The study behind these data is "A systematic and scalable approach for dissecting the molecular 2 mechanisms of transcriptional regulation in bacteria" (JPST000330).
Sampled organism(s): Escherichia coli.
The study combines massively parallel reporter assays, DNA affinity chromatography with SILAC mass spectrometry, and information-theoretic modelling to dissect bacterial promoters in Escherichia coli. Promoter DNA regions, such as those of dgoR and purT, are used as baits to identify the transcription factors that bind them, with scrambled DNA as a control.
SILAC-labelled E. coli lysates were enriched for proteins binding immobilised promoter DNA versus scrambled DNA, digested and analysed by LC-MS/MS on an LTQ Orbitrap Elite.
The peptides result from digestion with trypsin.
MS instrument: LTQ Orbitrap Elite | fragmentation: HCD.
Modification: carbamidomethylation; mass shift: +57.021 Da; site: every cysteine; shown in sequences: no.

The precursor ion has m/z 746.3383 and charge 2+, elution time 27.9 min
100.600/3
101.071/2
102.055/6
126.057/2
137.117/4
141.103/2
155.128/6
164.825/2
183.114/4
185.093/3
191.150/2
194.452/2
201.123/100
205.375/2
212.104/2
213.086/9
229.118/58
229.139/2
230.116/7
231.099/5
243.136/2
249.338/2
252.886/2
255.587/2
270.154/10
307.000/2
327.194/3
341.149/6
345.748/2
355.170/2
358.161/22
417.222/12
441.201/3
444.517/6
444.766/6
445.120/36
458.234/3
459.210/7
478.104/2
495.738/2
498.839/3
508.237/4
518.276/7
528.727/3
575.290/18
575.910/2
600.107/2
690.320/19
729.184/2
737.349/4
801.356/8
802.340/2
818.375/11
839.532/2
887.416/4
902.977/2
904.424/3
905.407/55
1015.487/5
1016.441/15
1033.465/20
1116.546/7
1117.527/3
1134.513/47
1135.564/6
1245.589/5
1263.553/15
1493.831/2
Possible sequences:
1. DLETQSQDGTFDK(+8) - firm
Modifications: a heavy SILAC label on K13
Chemical formula: C55[13C]6H94N14[15N]2O27
Calculated mass: 1490.6616 Da
Error: +0.3 ppm
Measured neutral mass: 1490.662 Da
Order not fixed by the main ion series: D1-L2
Assignments: a2 at 201.12, b2 at 229.12, y8 at 905.41, y10 at 1134.51, b3 at 358.16, y9 at 1033.47, y6 at 690.32, y5 at 575.29, y11 at 1263.55, y9-NH3 at 1016.44, y3 at 417.22, y7 at 818.38, y2 at 270.15, ET-H2O internal at 213.09, y7-NH3 at 801.36, b4 at 459.21, y4 at 518.28, y1 at 155.13, imm. E at 102.06, ET internal at 231.10, y1-H2O at 137.12, y9-H2O++ at 508.24, b4-H2O at 441.20, LE internal at 243.14, imm. Q at 101.07